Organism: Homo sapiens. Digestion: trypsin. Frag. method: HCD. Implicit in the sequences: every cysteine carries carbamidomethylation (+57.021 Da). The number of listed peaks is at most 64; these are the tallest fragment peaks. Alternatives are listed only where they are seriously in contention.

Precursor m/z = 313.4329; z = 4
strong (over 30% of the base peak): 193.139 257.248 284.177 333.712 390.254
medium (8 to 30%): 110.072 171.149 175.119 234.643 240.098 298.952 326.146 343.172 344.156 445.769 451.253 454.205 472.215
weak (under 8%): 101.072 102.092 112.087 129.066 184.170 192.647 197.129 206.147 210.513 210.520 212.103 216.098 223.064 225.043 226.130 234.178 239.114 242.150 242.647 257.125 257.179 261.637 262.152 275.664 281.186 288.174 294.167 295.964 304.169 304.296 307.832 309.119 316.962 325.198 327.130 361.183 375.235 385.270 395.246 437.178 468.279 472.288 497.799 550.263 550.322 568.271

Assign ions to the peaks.
y5++: 333.712
y4++: 284.177
y6++: 390.254
y1: 175.119
y3++: 234.643
b2-NH3: 240.098
y7-NH3++: 445.769
b4-H2O: 454.205
y3-NH3: 451.253
b3-H2O: 326.146
b4: 472.215
b3: 344.156
H immonium: 110.072
b2: 257.125
y3-NH3++: 226.130
R-NH3 immonium: 112.087
b2-H2O: 239.114
y4-NH3++: 275.664
y5-NH3++: 325.198
y4-NH3: 550.322
b3-NH3: 327.130
internal QL: 242.150
y3: 468.279
internal QS: 216.098
a1: 101.072
internal HR: 294.167
b5-NH3: 568.271
y8++: 497.799

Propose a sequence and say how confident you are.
{"QQSQLVVHRR": "near certain"}